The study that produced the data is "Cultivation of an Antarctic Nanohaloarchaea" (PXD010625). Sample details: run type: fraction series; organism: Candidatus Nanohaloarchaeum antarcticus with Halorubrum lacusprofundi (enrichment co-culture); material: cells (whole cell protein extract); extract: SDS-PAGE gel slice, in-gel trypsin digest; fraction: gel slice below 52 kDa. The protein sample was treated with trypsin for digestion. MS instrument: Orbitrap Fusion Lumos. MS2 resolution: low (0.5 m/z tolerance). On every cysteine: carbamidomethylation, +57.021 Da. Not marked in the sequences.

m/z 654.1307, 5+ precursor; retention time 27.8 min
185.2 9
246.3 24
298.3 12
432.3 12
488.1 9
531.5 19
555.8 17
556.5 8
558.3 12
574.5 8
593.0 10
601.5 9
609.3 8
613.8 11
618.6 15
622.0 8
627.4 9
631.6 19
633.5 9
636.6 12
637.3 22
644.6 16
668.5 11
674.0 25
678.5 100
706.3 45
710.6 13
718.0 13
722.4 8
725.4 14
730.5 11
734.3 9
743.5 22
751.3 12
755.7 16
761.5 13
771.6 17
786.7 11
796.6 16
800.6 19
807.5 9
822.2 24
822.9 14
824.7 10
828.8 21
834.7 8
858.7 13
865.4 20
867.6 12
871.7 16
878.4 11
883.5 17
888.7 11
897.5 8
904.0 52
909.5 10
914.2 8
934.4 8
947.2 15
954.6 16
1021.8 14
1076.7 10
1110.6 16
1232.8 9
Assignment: SPLMEPESIEKLHKADDHVGVASAGHVADAR, 0.99
Modified residues: none
Chemical formula: C139H224N42O47S
Calculated monoisotopic mass: 3265.6150 Da
Mass error: +0.7 ppm
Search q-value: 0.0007
Observed mass: 3265.617 Da
Order not fixed by the main ion series: S1-P2, P6-E7, S8-H13, K14-D17, H18-V19, G20-V21, A28-D29, A30-R31
Identified fragments: 185.2 (b2) | 246.3 (y2) | 298.3 (b3) | 432.3 (y4) | 531.5 (y5) | 558.3 (b5) | 593.0 (y18(3+)) | 637.3 (b6-18) | 668.5 (y6) | 674.0 (y14(2+)) | 725.4 (y7) | 796.6 (y8) | 824.7 (y17(2+) or b23(3+)) | 828.8 (y24(3+)) | 871.7 (y25(3+) or b8) | 883.5 (y9) | 888.7 (y18(2+)) | 904.0 (b16(2+) or y26(3+)) | 947.2 (y27(3+)) | 954.6 (y10) | 1110.6 (y12)